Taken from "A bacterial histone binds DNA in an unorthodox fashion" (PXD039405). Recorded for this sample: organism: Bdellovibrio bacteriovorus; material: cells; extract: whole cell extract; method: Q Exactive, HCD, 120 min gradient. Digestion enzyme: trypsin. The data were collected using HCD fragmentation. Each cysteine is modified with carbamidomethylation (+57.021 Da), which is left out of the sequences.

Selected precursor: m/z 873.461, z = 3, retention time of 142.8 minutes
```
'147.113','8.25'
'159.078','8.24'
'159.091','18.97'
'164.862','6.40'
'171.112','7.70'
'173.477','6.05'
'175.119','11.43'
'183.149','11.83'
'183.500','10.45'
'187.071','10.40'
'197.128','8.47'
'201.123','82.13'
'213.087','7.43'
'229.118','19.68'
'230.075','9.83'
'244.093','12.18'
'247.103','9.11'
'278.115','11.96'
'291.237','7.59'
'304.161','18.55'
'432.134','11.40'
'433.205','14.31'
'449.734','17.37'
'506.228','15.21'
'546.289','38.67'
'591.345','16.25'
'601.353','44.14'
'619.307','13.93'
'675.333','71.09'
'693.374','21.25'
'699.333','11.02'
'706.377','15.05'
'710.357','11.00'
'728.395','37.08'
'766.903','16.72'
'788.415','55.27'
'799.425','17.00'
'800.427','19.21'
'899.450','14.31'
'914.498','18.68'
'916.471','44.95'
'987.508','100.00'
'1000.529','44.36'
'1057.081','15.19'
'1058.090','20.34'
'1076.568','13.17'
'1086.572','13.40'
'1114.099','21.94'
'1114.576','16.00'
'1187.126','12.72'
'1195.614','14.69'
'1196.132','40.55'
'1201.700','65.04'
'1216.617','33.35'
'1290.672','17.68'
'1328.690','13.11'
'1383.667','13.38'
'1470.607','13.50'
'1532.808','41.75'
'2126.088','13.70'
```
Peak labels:
internal VA	171.11
y1	175.12
a2	201.12
b2	229.12
internal YN	278.12
y2	304.16
y3	433.21
y7-H2O 2+	449.73
b4	506.23
y4	546.29
b5	619.31
y5	675.33
b12-H2O 2+	693.37
b13 2+	766.90
y6	788.42
y7-NH3	899.45
y7	916.47
y8	987.51
y17 2+	1000.53
y18 2+	1057.08
b9	1076.57
y9	1086.57
y19 2+	1114.10
y20-NH3 2+	1187.13
y20 2+	1195.61
b11	1290.67
y11	1328.69
b13	1532.81
ID: DIYNLTSLRDVLEVAQLEIEER [99%]
Mods: none
Chemical formula: C114H188N30O40
Matched intensity: 59%
Bonds covered: 15 of 21
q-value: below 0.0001
Protein: Endonuclease/exonuclease/phosphatase domain-containing protein (Bd2555, Q6MK57)
Organism: Bdellovibrio bacteriovorus
Measured neutral mass: 2617.361 Da
Stretches of unproven order: D1-I2, T6-R9, D10-V11, L12-E13